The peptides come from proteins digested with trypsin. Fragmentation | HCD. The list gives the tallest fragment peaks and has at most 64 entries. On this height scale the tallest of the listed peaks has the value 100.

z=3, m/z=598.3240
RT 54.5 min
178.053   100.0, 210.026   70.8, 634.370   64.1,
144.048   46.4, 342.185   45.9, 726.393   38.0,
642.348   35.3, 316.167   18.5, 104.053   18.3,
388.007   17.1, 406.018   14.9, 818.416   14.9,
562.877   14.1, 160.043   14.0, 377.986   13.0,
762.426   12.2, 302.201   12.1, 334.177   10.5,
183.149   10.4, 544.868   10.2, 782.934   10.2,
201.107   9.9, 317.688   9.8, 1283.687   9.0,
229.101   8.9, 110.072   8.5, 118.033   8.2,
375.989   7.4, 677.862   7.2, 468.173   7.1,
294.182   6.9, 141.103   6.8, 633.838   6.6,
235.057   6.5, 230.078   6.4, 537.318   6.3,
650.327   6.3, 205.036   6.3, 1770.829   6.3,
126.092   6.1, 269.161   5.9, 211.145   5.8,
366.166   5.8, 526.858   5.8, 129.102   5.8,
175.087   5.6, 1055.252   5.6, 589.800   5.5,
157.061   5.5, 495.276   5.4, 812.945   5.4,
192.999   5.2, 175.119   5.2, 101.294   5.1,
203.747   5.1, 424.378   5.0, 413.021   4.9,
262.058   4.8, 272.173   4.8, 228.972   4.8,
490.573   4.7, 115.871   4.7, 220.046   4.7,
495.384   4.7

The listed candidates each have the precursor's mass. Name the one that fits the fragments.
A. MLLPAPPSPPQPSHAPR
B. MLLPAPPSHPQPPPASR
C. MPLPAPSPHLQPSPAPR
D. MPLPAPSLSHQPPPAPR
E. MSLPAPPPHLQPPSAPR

Select D (MPLPAPSLSHQPPPAPR). Count of matched b and y ions: 2 for A, 2 for B, 10 for C, 14 for D and 3 for E.

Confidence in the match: confident, 99%
Assigned peaks:
175.119  y1
272.173  y2
537.318  y5
269.161  y5^2
634.370  y6
317.688  y6^2
762.426  y7
1283.687  y12
642.348  y12^2
677.862  y13^2
726.393  y14^2
782.934  y15^2
229.101  b2
342.185  b3
633.838  y12-NH3^2
201.107  a2
650.327  int PSLSHQ
104.053  M immonium
110.072  H immonium